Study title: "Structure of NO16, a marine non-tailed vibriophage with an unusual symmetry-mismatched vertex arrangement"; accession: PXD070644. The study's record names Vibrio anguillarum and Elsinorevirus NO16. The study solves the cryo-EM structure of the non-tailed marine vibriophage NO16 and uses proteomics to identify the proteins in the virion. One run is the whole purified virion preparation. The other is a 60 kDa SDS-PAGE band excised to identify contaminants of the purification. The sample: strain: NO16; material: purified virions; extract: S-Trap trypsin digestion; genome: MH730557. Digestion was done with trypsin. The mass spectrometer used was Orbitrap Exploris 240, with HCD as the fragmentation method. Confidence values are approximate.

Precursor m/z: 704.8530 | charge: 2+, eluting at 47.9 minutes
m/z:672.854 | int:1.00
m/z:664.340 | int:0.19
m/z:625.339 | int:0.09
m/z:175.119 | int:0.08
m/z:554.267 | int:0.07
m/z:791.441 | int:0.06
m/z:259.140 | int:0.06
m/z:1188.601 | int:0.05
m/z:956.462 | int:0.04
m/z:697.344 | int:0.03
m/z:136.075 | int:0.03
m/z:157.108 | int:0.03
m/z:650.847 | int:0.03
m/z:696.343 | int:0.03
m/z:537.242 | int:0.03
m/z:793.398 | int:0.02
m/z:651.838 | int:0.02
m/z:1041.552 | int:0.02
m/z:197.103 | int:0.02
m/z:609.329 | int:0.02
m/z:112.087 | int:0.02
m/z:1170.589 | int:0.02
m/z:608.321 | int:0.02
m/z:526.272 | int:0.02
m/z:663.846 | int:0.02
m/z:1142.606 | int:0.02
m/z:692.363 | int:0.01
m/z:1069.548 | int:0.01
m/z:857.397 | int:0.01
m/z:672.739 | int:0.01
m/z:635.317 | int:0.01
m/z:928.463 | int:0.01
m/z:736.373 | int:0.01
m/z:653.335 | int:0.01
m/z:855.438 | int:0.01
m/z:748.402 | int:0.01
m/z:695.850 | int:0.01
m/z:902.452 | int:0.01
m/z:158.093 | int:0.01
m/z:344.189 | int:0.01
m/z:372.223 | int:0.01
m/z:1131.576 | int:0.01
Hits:
1. RGPQDVM(+15.99)GYITR, good
Mods: oxidation on M7
Mass error: -1.0 ppm
Precursor neutral mass: 1407.691 Da
Peaks accounted for: p-CH4SO^2 672.854, a6 625.339, y1 175.119, b5 554.267, y7-CH4SO 791.441, y2-NH3 259.140, y11-CH4SO 1188.601, b9-CH4SO 956.462, imm Y 136.075, y1-H2O 157.108, p-NH3^2 696.343, b5-NH3 537.242, b8-CH4SO 793.398, b2-NH3 197.103, y5 609.329, imm R-NH3 112.087, b11-CH4SO 1170.589, a5 526.272, b10-CH4SO 1069.548, b8 857.397, b7-CH4SO 736.373, b6 653.335, y7 855.438, p-H2O^2 695.850, y1-NH3 158.093, y3-NH3 372.223, y10-CH4SO 1131.576